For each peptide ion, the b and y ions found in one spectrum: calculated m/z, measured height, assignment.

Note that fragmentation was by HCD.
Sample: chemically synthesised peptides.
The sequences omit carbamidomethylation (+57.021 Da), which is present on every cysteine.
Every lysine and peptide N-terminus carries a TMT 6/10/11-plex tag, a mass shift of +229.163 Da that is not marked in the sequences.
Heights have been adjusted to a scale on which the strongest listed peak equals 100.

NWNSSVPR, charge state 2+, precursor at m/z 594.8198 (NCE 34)
175.1190 62 y1
272.1717 100 y2
344.2131 90 b1
371.2401 18 y3
458.2722 18 y4
530.2924 30 b2
545.3042 22 y5
644.3354 32 b3
659.3471 38 y6
731.3674 25 b4
818.3994 98 b5
845.4265 40 y7
917.4678 83 b6

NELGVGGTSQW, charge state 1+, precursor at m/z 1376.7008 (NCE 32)
344.2131 21 b1
473.2557 74 b2
586.3398 56 b3
635.2784 3 y6
643.3613 100 b4
742.4297 85 b5
799.4511 37 b6
856.4726 30 b7
904.4523 4 y9
957.5203 35 b8
1044.5522 28 b9
1172.6108 34 b10

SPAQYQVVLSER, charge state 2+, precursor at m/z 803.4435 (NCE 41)
175.1190 100 y1
304.1616 12 y2
317.2022 81 b1
391.1936 35 y3
414.2550 3 b2
485.2921 33 b3
504.2776 22 y4
603.3461 20 y5
613.3507 100 b4
702.4145 15 y6
776.4140 38 b5
830.4730 16 y7
904.4726 47 b6
993.5364 22 y8
1003.5410 25 b7
1102.6094 7 b8
1121.5950 11 y9
1192.6321 12 y10
1215.6935 2 b9
1289.6848 55 y11

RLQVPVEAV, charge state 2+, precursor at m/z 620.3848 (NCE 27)
118.0863 6 y1
189.1234 11 y2
318.1660 4 y3
363.7448 9 b4++
386.2713 3 b1
412.2712 5 b5++
461.8054 15 b6++
499.3554 3 b2
514.2871 20 y5
526.3267 93 b7++
561.8453 100 b8++
627.4139 6 b3
726.4824 19 b4
1051.6461 13 b7

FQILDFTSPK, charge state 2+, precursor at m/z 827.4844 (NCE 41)
376.2757 23 y1
377.2386 57 b1
473.3285 89 y2
505.2972 100 b2
560.3605 22 y3
618.3813 35 b3
661.4082 12 y4
731.4653 14 b4
808.4766 16 y5
846.4922 50 b5
923.5035 7 y6
993.5607 9 b6
1036.5876 6 y7
1094.6084 5 b7
1149.6716 2 y8
1181.6404 2 b8

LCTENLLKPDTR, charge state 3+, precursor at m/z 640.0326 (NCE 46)
175.1190 25 y1
276.1666 100 y2
343.2543 15 b1
488.2463 7 y4
503.2849 11 b2
604.3326 7 b3
733.3752 15 b4
845.5042 2 y5
847.4181 24 b5
958.5883 1 y6
960.5022 8 b6
1073.5863 3 b7

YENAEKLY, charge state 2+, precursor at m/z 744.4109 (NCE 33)
393.2336 54 b1
522.2761 50 b2
597.3320 93 b6++
636.3190 32 b3
652.4232 43 y3
653.8740 100 b7++
707.3562 19 b4
781.4657 16 y4
836.3987 45 b5
852.5028 23 y5
966.5458 30 y6
1095.5884 33 y7

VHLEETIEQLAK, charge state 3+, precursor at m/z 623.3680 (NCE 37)
224.1601 1 y2++
233.6524 5 b2++
290.1944 9 b3++
329.2386 10 b1
354.7157 35 b4++
376.2757 45 y1
419.2370 45 b5++
447.3128 100 y2
466.2975 41 b2
469.7609 52 b6++
526.3029 3 b7++
560.3969 42 y3
579.3816 18 b3
590.8242 9 b8++
654.8535 2 b9++
688.4555 20 y4
708.4242 14 b4
817.4981 20 y5
837.4668 14 b5
930.5822 2 y6
938.5145 13 b6
1051.5985 3 b7
1180.6411 5 b8

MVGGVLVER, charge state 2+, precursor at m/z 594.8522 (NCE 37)
175.1190 89 y1
304.1616 6 y2
361.2107 42 b1
403.2299 6 y3
460.2791 19 b2
517.3006 8 b3
574.3220 39 b4
615.3824 3 y5
672.4039 11 y6
673.3904 100 b5
729.4254 39 y7
786.4745 83 b6
828.4938 50 y8
885.5429 28 b7
1014.5855 25 b8

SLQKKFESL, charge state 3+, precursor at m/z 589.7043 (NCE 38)
132.1019 11 y1
219.1339 22 y2
317.2022 100 b1
430.2863 50 b2
458.3050 33 b4++
605.3840 17 y6++
636.9340 6 b5++
669.4133 33 y7++
725.9553 44 y8++
774.9895 6 b7++
852.5028 22 y5

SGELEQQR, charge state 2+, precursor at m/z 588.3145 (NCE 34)
175.1190 73 y1
303.1775 11 y2
317.2022 15 b1
431.2361 63 y3
503.2663 57 b3
560.2787 21 y4
616.3503 61 b4
673.3628 31 y5
745.3929 100 b5
859.4268 15 y7
873.4515 45 b6
1001.5101 20 b7

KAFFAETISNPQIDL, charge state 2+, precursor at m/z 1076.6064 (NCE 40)
132.1019 3 y1
247.1288 6 y2
360.2129 1 y3
585.3243 8 y5
587.4281 61 b1
627.3683 100 b7++
658.4652 32 b2
683.9104 13 b8++
727.4264 11 b9++
784.4479 6 b10++
805.5336 33 b3
832.9742 1 b11++
952.6021 33 b4
1023.6392 20 b5
1152.6818 34 b6
1253.7294 18 b7
1366.8135 4 b8
1453.8456 3 b9
1567.8884 4 b10